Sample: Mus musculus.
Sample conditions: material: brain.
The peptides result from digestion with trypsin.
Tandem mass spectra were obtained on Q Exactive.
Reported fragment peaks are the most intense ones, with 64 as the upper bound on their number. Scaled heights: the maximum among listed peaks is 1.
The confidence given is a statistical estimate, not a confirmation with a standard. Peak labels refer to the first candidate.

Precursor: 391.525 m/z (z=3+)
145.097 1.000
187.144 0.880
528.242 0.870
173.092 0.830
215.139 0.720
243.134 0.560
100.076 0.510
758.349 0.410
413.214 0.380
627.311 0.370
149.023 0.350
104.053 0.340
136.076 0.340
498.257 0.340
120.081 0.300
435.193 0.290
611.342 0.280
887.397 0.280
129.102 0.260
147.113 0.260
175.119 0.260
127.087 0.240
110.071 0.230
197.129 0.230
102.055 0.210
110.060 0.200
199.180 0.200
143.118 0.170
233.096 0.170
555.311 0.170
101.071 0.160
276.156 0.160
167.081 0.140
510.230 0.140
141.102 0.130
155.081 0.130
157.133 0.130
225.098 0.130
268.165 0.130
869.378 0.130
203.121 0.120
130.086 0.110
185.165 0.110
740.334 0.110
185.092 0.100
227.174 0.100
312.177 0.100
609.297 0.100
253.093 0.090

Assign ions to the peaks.
147.113 y1, 276.156 y2, 413.214 y3, 528.242 y4, 627.311 y5, 758.349 y6, 887.397 y7, 173.092 b2, 129.102 y1-H2O, 130.086 y1-NH3, 510.230 y4-H2O, 609.297 y5-H2O, 740.334 y6-H2O, 869.378 y7-H2O, 435.193 y7-H2O²⁺, 155.081 b2-H2O, 268.165 b3-H2O, 145.097 a2, 187.144 internal-TL-CO, 197.129 internal-TL-H2O, 215.139 internal-TL, 225.098 internal-N[+0.9840]H-CO, 243.134 internal-LE, 253.093 internal-N[+0.9840]H, 102.055 E immonium, 104.053 M immonium, 110.071 H immonium

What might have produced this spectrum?
ATLEMVN[+0.9840]HEK
Confidence: 0.99